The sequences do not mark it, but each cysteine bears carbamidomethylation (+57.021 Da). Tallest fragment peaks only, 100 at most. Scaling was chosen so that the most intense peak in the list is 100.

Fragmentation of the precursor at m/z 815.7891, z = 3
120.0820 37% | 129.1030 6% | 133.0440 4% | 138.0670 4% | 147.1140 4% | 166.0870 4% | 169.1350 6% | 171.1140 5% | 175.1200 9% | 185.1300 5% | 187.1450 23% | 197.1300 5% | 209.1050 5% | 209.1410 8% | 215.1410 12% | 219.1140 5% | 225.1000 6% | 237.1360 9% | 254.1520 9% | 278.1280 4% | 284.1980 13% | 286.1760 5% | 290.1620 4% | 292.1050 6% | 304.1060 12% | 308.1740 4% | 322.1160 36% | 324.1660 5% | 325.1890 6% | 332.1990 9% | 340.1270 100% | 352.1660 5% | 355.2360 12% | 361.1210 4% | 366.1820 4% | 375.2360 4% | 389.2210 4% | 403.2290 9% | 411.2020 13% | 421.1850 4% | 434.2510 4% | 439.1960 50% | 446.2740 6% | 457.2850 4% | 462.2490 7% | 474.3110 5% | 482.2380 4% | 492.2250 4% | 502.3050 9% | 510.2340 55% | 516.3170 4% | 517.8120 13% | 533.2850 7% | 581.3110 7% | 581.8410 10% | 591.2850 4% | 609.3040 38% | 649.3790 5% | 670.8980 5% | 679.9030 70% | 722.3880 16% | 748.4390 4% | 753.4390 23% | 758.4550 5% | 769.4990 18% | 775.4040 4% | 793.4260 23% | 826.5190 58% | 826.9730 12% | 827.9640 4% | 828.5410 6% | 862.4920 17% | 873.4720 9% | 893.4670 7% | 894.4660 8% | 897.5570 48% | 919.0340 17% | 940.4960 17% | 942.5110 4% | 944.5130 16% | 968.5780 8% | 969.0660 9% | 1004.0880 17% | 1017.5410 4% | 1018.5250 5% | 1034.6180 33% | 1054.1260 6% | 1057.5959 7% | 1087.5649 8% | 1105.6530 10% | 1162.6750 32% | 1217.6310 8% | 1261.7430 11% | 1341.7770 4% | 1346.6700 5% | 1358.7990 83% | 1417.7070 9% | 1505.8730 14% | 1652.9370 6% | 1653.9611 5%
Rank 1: DSHVAVLAFFPVGAHAGPLLAVTR - 99%
Matched intensity: 80%; Backbone bonds with an ion: 19 of 23; Precursor neutral mass: 2444.345 Da
Identified fragments: 120.0820 F immonium, 169.1350 int PV-CO, 171.1140 int VA, 175.1200 y1, 185.1300 int LA, 197.1300 int PV, 209.1050 int AH, 209.1410 int HV-CO, 219.1140 int AF, 225.1000 int SH, 237.1360 int HV, 254.1520 int PVG, 284.1980 int AVL, 308.1740 int HVA, 322.1160 b3-H2O, 324.1660 int SHV, 325.1890 int PVGA, 332.1990 int LAF, 340.1270 b3, 355.2360 int AVLA, 366.1820 int AFF, 375.2360 y3, 411.2020 a4, 421.1850 b4-H2O, 439.1960 b4, 446.2740 y4, 462.2490 int PVGAH, 482.2380 a5, 492.2250 b5-H2O, 510.2340 b5, 517.8120 y10^2+, 533.2850 int PVGAHA, 581.3110 a6, 581.8410 y12^2+, 609.3040 b6, 670.8980 y14-H2O^2+, 679.9030 y14^2+, 722.3880 b7, 748.4390 y22^3+, 753.4390 y15^2+, 769.4990 y7, 793.4260 b8, 826.5190 y8, 826.9730 y16^2+, 862.4920 y17^2+, 897.5570 y9, 919.0340 y18^2+, 940.4960 b9, 1004.0880 y20^2+, 1034.6180 y10, 1087.5649 b10, 1105.6530 y11, 1162.6750 y12, 1261.7430 y13, 1341.7770 y14-NH3, 1358.7990 y14, 1505.8730 y15, 1652.9370 y16

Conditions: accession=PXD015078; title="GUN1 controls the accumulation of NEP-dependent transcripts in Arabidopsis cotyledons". Sample from Arabidopsis thaliana. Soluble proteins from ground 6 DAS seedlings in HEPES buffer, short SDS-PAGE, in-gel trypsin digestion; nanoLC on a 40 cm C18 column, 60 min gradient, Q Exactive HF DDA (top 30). Protease used: trypsin.